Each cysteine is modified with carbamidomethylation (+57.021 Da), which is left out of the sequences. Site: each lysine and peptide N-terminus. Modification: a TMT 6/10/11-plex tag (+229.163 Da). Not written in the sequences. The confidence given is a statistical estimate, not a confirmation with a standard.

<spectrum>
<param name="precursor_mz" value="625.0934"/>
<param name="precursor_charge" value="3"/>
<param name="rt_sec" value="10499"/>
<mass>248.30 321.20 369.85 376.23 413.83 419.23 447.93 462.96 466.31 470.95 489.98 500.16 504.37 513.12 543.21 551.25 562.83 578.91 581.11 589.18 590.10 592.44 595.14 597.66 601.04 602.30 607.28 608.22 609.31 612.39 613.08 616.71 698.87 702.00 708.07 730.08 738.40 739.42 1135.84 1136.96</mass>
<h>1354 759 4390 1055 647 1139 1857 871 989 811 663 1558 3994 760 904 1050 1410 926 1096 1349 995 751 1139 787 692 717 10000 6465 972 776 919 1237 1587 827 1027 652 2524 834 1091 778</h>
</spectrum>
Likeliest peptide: VLLLLLLQPPPAK [highly likely]
Formula: C86[13C]8H163N17[15N]2O19
Precursor mass error: +0.1 ppm
Matched intensity: 30%
Cleavages seen: 5 of 12
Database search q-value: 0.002
Protein's organism: Homo sapiens
Measured neutral mass: 1872.258 Da
Stretches of unproven order: V1-L6, P10-A12
Assigned peaks: 321.20 -> y4++, 369.85 -> y5++, 376.23 -> y1, 447.93 -> b6++, 504.37 -> b7++, 616.71 -> b9++, 738.40 -> y5, 739.42 -> y5 isotope, 1135.84 -> b8, 1136.96 -> b8 isotope

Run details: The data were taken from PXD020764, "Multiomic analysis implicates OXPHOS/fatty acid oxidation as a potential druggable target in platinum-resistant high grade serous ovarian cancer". Sample species: Homo sapiens. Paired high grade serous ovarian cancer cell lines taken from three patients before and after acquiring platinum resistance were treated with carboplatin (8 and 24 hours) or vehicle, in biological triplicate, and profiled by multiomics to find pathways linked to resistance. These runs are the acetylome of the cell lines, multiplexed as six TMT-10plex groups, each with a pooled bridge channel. Conditions of this sample: material: cells; health: high grade serous ovarian cancer; extract: acetyl-lysine peptide enrichment (acetylome); multiplexed conditions: cell line pairs (platinum-sensitive and resistant), carboplatin 8 h, 24 h or vehicle, plus bridge channel. Protein cleavage by trypsin. Acquired on Orbitrap Fusion with CID. Fragment masses are of low resolution, good to about 0.5 m/z.